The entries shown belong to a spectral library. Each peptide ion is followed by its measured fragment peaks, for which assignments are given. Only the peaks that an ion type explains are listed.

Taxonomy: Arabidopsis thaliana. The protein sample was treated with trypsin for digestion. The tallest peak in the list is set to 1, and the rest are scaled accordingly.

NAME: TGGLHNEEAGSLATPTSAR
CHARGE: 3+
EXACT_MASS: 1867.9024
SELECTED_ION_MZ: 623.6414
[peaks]
171.112 / 0.040 = internal GL, 175.119 / 0.140 = y1, 201.123 / 0.052 = internal SL
216.098 / 0.068 = b3, 240.098 / 0.128 = internal EAG-H2O, 258.107 / 0.074 = internal EAG
266.147 / 0.212 = y5 2+, 307.666 / 0.058 = y6-H2O 2+, 316.671 / 0.055 = y6 2+
343.185 / 0.085 = y7-H2O 2+, 419.688 / 0.059 = b8 2+, 434.236 / 0.145 = y4
446.200 / 0.053 = b9-H2O 2+, 455.207 / 0.065 = b9 2+, 466.240 / 0.049 = b5
474.711 / 0.064 = b10-H2O 2+, 483.715 / 0.039 = b10 2+, 513.277 / 0.154 = y5-H2O
514.260 / 0.048 = y5-NH3, 518.227 / 0.278 = b11-H2O 2+, 527.232 / 0.139 = b11 2+
531.287 / 1.000 = y5, 574.771 / 0.073 = b12-H2O 2+, 580.280 / 0.058 = b6
632.334 / 0.597 = y6, 685.361 / 0.252 = y7-H2O, 691.313 / 0.275 = b7-H2O
703.371 / 0.829 = y7, 709.324 / 0.102 = b7, 798.451 / 0.048 = y8-H2O
816.454 / 0.129 = y8, 838.364 / 0.205 = b8, 909.401 / 0.142 = b9
960.502 / 0.058 = y10, 966.425 / 0.160 = b10, 1035.447 / 0.567 = b11-H2O
1053.457 / 0.454 = b11, 1148.528 / 0.081 = b12-H2O, 1166.541 / 0.050 = b12
How sure: 0.99

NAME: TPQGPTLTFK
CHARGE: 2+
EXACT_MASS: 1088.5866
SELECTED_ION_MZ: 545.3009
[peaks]
147.113 / 0.140 = y1, 171.113 / 0.375 = a2, 199.108 / 0.187 = b2
226.119 / 0.135 = internal PQ, 276.169 / 0.101 = y2-H2O, 294.180 / 0.203 = y2
367.159 / 0.108 = b4-NH3, 395.226 / 0.214 = y3, 437.243 / 0.143 = y8-H2O 2+
486.260 / 0.136 = y9-NH3 2+, 494.775 / 0.912 = y9 2+, 706.413 / 0.396 = y6
763.438 / 1.000 = y7, 874.468 / 0.611 = y8-NH3, 891.499 / 0.152 = y8
How sure: 0.99

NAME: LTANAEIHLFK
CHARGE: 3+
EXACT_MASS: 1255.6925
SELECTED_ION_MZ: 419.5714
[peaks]
147.112 / 0.475 = y1, 187.144 / 0.753 = a2, 197.128 / 0.174 = b2-H2O
215.139 / 0.335 = b2, 294.180 / 0.582 = y2, 315.129 / 0.166 = internal NAE
364.233 / 0.290 = internal IHL, 398.221 / 0.139 = internal HLF, 407.264 / 0.554 = y3
477.751 / 0.253 = y8-NH3 2+, 486.270 / 0.272 = y8 2+, 521.780 / 0.193 = y9 2+
544.325 / 0.647 = y4, 657.408 / 0.793 = y5, 786.454 / 0.664 = y6
857.489 / 1.000 = y7, 971.528 / 0.867 = y8
How sure: 0.99

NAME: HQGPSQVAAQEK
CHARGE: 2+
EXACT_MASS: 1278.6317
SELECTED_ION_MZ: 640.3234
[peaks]
147.113 / 0.072 = y1, 248.114 / 0.073 = b2-H2O, 249.098 / 0.283 = b2-NH3
258.109 / 0.013 = internal QE, 258.144 / 0.077 = y2-H2O, 266.124 / 0.525 = b2
276.155 / 0.082 = y2, 305.136 / 0.028 = b3-H2O, 323.146 / 0.039 = b3
367.682 / 0.068 = b7 2+, 370.169 / 0.022 = internal QGPS, 387.188 / 0.027 = y3-NH3
403.201 / 0.027 = b8 2+, 404.212 / 0.079 = y3, 475.250 / 0.124 = y4
479.256 / 0.035 = y9 2+, 529.257 / 0.019 = y5-NH3, 546.289 / 0.219 = y5
562.787 / 0.186 = y11-H2O 2+, 571.793 / 0.127 = y11 2+, 631.809 / 0.109 = parent-NH3 2+
635.288 / 0.090 = b6, 645.359 / 0.100 = y6, 734.360 / 0.095 = b7
777.399 / 0.023 = a8, 805.398 / 0.119 = b8, 876.427 / 0.156 = b9
957.498 / 0.165 = y9, 1004.494 / 0.144 = b10, 1014.519 / 1.000 = y10
1125.548 / 0.130 = y11-NH3, 1133.533 / 0.089 = b11, 1142.569 / 0.136 = y11
How sure: 0.99

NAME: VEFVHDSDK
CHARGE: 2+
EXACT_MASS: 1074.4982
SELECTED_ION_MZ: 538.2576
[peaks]
147.112 / 0.225 = y1, 201.124 / 0.575 = a2, 229.118 / 0.512 = b2
253.093 / 0.159 = internal HD, 301.133 / 0.060 = y5 2+, 349.173 / 0.148 = y3
352.163 / 0.059 = internal VHD, 376.186 / 0.187 = b3, 384.203 / 0.040 = internal FVH
424.201 / 0.165 = y7 2+, 455.153 / 0.121 = internal HDSD, 464.199 / 0.231 = y4
479.717 / 0.165 = y8-H2O 2+, 488.722 / 0.100 = y8 2+, 499.228 / 0.047 = internal FVHD
583.250 / 0.048 = y5-H2O, 601.259 / 0.660 = y5, 700.329 / 0.314 = y6
847.394 / 1.000 = y7, 929.403 / 0.055 = b8, 958.421 / 0.048 = y8-H2O
976.434 / 0.287 = y8
How sure: 0.99

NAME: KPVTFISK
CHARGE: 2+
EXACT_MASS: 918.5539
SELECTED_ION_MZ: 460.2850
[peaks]
147.113 / 0.121 = y1, 169.133 / 0.097 = internal PV-CO, 183.112 / 0.011 = internal VT-H2O
197.128 / 0.073 = internal PV, 201.124 / 0.027 = internal VT, 209.131 / 0.013 = b2-NH3
216.134 / 0.061 = y2-H2O, 221.128 / 0.013 = internal TF-CO, 226.155 / 0.025 = b2
234.145 / 0.201 = y2, 249.124 / 0.047 = internal TF, 298.177 / 0.087 = y5 2+
307.212 / 0.023 = b3-H2O, 325.225 / 0.018 = b3, 330.182 / 0.042 = internal VTF-H2O
347.229 / 0.028 = y3, 348.191 / 0.018 = internal VTF, 387.233 / 0.019 = b7 2+
396.236 / 0.243 = y7 2+, 445.244 / 0.216 = internal PVTF, 451.772 / 0.324 = parent-NH3 2+
494.296 / 0.054 = y4, 556.314 / 0.017 = b5-NH3, 558.326 / 0.109 = internal PVTFI
573.342 / 0.096 = b5, 595.345 / 0.189 = y5, 645.362 / 0.023 = internal PVTFIS
669.396 / 0.023 = b6-NH3, 686.424 / 0.081 = b6, 694.412 / 0.198 = y6
755.442 / 0.022 = b7-H2O, 773.452 / 0.072 = b7, 791.466 / 1.000 = y7
How sure: 0.99